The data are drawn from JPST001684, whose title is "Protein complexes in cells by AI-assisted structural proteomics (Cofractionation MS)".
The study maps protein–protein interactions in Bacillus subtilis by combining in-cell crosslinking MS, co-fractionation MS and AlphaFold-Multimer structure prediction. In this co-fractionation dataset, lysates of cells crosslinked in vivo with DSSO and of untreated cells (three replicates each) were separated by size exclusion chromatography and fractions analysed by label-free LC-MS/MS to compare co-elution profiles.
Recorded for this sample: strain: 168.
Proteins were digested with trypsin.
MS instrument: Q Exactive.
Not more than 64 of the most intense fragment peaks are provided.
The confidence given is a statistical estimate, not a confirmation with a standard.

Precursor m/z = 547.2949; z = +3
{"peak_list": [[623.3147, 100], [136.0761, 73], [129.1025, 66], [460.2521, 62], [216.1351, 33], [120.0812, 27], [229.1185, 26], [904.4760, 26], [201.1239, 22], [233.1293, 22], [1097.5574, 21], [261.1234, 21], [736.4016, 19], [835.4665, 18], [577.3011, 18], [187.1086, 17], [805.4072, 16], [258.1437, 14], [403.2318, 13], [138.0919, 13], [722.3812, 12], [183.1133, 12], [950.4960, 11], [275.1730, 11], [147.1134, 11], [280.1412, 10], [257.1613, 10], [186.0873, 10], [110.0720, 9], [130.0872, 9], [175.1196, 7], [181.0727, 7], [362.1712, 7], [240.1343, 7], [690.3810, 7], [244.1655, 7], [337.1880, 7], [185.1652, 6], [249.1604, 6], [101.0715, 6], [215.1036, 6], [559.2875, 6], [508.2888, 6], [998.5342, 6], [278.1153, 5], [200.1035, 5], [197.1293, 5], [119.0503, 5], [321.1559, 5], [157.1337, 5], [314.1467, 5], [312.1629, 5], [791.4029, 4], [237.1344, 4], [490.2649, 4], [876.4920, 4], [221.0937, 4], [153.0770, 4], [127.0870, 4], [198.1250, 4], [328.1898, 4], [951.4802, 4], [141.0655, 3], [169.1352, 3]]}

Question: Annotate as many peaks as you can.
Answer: 101.0715: imm(Q), 120.0812: imm(F), 129.1025: y1-H2O, 130.0872: y1-NH3, 136.0761: imm(Y), 138.0919: y2^2+, 147.1134: y1, 186.0873: GGA internal, 187.1086: VS internal, 198.1250: SK-H2O internal, 200.1035: AQ internal, 201.1239: a2, 215.1036: DV internal, 216.1351: SK internal, 221.0937: YG internal, 229.1185: b2, 257.1613: y2-H2O, 258.1437: y2-NH3, 275.1730: y2, 278.1153: YGG internal, 312.1629: y6^2+, 314.1467: GGAQ internal, 328.1898: b3, 337.1880: b6-NH3^2+, 362.1712: FDV internal, 403.2318: y4, 460.2521: y5, 490.2649: KFDV internal, 623.3147: y6, 690.3810: b6, 736.4016: y7, 805.4072: b7, 835.4665: y8, 904.4760: b8, 950.4960: y9, 1097.5574: y10

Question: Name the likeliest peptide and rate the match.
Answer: IDVSKFDVIYGGAQK (confident)

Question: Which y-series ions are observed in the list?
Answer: y1, y2, y4, y5, y6, y7, y8, y9 and y10.

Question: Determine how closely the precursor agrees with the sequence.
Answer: The expected m/z is 547.2945, making the error +0.7 ppm.

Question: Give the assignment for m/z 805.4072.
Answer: You are looking at b7 at m/z 805.4072, which corresponds to the first 7 residues (IDVSKFD), charge 1+.

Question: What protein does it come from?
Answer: Phosphoserine aminotransferase (serC, P80862), residues 180 to 194.